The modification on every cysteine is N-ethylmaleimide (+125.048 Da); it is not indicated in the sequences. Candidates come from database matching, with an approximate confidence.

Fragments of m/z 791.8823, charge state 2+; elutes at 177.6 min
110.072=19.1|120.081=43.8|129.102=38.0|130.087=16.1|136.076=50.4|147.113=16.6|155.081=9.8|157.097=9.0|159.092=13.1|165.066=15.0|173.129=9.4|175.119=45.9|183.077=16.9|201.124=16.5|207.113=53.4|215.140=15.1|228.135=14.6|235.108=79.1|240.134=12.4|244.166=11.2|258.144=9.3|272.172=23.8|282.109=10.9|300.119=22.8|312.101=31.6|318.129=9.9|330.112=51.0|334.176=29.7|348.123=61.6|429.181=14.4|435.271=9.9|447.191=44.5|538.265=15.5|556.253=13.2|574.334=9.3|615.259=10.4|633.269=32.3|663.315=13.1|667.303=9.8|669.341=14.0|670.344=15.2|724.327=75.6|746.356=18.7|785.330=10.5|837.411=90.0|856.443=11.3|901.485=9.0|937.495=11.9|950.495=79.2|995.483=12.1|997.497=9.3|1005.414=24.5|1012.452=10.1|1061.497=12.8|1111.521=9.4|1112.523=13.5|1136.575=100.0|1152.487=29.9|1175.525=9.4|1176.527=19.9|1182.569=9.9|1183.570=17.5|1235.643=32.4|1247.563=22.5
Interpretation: [+42.0106]-ASM[+15.9949]VWIIGEYAER
Estimated confidence: probable
Calculated mass: 1581.7497 Da
Precursor mass error: +0.2 ppm
Explained intensity: 56%
Bonds covered: 8 of 12
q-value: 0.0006
Protein match: AP complex subunit beta (AP-1-2beta, Q24253)
Organism: Drosophila melanogaster
Measured neutral mass: 1581.750 Da
Fragment ions: y(1) at 175.12 | y(4) at 538.27 | y(5) at 667.30 | y(6) at 724.33 | y(7) at 837.41 | y(8) at 950.50 | y(9) at 1136.58 | y(10) at 1235.64 | b(3) at 348.12 | b(4) at 447.19 | b(5) at 633.27 | b(6) at 746.36 | b(2)-H2O at 183.08 | b(3)-H2O at 330.11 | b(4)-H2O at 429.18 | b(5)-H2O at 615.26 | internal YA-CO at 207.11 | internal YA at 235.11 | immonium Y at 136.08 | immonium W at 159.09

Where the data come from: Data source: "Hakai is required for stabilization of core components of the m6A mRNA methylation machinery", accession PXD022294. Sample origin: Drosophila melanogaster. Experimental condition: strain: S2R+; material: cells; genotype: control knockdown (lacZ dsRNA). Protease used: trypsin. The mass spectrometer used was Q Exactive Plus, with HCD as the fragmentation method.